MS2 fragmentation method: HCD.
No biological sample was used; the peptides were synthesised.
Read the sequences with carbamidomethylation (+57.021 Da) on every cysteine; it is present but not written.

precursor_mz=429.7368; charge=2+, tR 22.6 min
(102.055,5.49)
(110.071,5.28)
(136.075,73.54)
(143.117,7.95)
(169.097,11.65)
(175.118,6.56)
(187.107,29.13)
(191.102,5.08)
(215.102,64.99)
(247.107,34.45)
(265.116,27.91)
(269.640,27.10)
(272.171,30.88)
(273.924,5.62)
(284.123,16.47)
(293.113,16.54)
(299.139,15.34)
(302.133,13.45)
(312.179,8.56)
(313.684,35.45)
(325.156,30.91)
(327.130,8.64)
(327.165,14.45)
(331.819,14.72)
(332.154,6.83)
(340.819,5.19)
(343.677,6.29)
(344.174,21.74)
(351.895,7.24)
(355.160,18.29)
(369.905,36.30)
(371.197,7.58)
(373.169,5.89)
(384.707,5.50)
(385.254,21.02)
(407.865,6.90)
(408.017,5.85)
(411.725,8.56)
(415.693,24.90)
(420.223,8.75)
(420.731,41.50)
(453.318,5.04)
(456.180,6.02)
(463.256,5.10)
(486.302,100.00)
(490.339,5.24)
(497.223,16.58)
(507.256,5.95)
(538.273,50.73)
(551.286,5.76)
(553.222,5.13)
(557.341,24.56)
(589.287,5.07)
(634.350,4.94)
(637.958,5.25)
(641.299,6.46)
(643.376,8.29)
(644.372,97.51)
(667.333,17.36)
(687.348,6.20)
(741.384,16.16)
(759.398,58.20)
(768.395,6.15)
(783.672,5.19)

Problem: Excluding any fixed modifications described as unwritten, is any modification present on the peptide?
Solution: Modifications to report: none.

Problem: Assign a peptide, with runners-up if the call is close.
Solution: VDSATIPR, firm, 99%

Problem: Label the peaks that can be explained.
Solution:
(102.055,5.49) [?]
(110.071,5.28) [?]
(136.075,73.54) [?]
(143.117,7.95) [?]
(169.097,11.65) [?]
(175.118,6.56) [y_1]
(187.107,29.13) [a_2]
(191.102,5.08) [?]
(215.102,64.99) [b_2]
(247.107,34.45) [?]
(265.116,27.91) [?]
(269.640,27.10) [?]
(272.171,30.88) [y_2]
(273.924,5.62) [?]
(284.123,16.47) [b_3-H2O]
(293.113,16.54) [?]
(299.139,15.34) [?]
(302.133,13.45) [b_3]
(312.179,8.56) [?]
(313.684,35.45) [y_6-H2O^2+]
(325.156,30.91) [?]
(327.130,8.64) [?]
(327.165,14.45) [?]
(331.819,14.72) [?]
(332.154,6.83) [?]
(340.819,5.19) [?]
(343.677,6.29) [?]
(344.174,21.74) [?]
(351.895,7.24) [?]
(355.160,18.29) [b_4-H2O]
(369.905,36.30) [?]
(371.197,7.58) [y_7-H2O^2+]
(373.169,5.89) [b_4]
(384.707,5.50) [?]
(385.254,21.02) [y_3]
(407.865,6.90) [?]
(408.017,5.85) [?]
(411.725,8.56) [?]
(415.693,24.90) [?]
(420.223,8.75) [?]
(420.731,41.50) [precursor-H2O^2+]
(453.318,5.04) [?]
(456.180,6.02) [?]
(463.256,5.10) [?]
(486.302,100.00) [y_4]
(490.339,5.24) [?]
(497.223,16.58) [?]
(507.256,5.95) [?]
(538.273,50.73) [?]
(551.286,5.76) [?]
(553.222,5.13) [?]
(557.341,24.56) [y_5]
(589.287,5.07) [?]
(634.350,4.94) [?]
(637.958,5.25) [?]
(641.299,6.46) [?]
(643.376,8.29) [?]
(644.372,97.51) [y_6]
(667.333,17.36) [?]
(687.348,6.20) [?]
(741.384,16.16) [y_7-H2O]
(759.398,58.20) [y_7]
(768.395,6.15) [?]
(783.672,5.19) [?]

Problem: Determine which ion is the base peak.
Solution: The signal at m/z 486.302 is annotated y_4: the last 4 residues (TIPR), charge 1+.

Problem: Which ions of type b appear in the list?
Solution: b2, b3 and b4.

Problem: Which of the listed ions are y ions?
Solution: y1, y2, y3, y4, y5, y6 and y7.

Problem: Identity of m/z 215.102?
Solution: m/z 215.102 is b_2: the first 2 residues (VD), charge 1+.